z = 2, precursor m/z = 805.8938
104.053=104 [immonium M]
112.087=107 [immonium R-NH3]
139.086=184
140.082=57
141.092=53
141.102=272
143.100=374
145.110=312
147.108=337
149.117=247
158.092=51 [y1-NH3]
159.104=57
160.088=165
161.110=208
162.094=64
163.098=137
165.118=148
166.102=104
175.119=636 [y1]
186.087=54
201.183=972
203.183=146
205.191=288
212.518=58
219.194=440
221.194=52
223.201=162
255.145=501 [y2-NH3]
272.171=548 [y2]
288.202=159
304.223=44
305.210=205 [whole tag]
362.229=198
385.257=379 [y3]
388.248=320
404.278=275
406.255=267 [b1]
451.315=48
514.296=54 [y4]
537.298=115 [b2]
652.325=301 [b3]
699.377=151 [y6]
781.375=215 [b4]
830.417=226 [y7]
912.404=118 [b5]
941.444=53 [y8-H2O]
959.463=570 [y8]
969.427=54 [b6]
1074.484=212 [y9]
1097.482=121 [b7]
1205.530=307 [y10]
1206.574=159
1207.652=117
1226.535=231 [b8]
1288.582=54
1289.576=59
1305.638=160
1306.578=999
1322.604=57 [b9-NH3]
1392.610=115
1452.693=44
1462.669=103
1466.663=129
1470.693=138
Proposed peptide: [iTRAQ8plex]-TMDEMGQEIPR
Probability correct: 99%
Mods: an iTRAQ 8-plex tag on the N-terminus
Elemental formula: C59[13C]7H111N18[15N]O23S2
Calculated monoisotopic mass: 1609.7747 Da
Mass error: -1.0 ppm
Share of listed intensity explained: 41%
Bonds covered: 10 of 10
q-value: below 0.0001
Source protein: Amine oxidase (A0A3Q1EY66)
Location: 124-134
Observed mass: 1609.773 Da

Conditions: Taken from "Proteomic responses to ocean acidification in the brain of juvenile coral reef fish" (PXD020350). Source species: Acanthochromis polyacanthus. Whole brain proteins from AllPrep flow-through, acetone precipitated, urea lysis, trypsin digestion, Sep-Pak desalting, iTRAQ 8-plex labelling of pooled samples, SCX fractionation into 15 fractions, nanoLC-MS/MS on Q Exactive HF, positive mode, top-10 HCD, three technical replicates. Sample conditions: material: whole brain; time: juvenile, 5 weeks old; extract: protein, tryptic peptides, SCX fractionated; mixed channels: control and elevated CO2 (short-term, long-term, inter-generational) for sensitive and tolerant parental phenotypes. enzyme=trypsin. MS/MS acquired on Q Exactive HF.